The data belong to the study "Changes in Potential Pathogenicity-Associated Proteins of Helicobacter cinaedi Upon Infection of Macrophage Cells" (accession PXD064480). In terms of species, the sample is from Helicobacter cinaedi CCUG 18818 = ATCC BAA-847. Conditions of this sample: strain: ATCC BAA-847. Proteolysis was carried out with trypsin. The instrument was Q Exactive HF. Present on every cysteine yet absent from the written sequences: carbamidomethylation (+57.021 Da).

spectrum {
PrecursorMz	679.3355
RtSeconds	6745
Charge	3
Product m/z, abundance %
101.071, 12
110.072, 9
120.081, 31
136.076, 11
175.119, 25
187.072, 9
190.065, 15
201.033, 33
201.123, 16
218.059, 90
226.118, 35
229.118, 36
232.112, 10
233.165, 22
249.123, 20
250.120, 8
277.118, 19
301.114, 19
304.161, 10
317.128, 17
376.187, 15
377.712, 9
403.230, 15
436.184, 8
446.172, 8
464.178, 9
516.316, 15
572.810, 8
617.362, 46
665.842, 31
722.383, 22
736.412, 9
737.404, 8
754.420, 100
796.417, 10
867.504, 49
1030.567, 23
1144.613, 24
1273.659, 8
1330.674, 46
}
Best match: GCVEFIGENYIHTLVER
P(correct): 99%
Other possibilities: none in contention
Modified residues: only the fixed ones
Formula: C90H138N24O28S
Calculated monoisotopic mass: 2034.9833 Da
Backbone bonds with an ion: 15 of 16
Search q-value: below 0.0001
Source protein: Tyrosine--tRNA ligase (tyrS, A0AAI8MLB8)
Location: 13-29
Taxon: Helicobacter cinaedi
Fragment assignments:
immonium H	110.072
immonium F	120.081
immonium Y	136.076
y1	175.119
int. GE	187.072
a2	190.065
int. VE-28	201.123
b2	218.059
int. VE	229.118
int. EF-28	249.123
int. EF	277.118
int. GEN	301.114
y2	304.161
b3	317.128
int. VEF	376.187
y6(2+)	377.712
y3	403.230
b4	446.172
int. GENY	464.178
y4	516.316
y9(2+)	572.810
y5	617.362
y11(2+)	665.842
y12(2+)	722.383
y6-18	736.412
y6	754.420
y7	867.504
y8	1030.567
y9	1144.613
y10	1273.659
y11	1330.674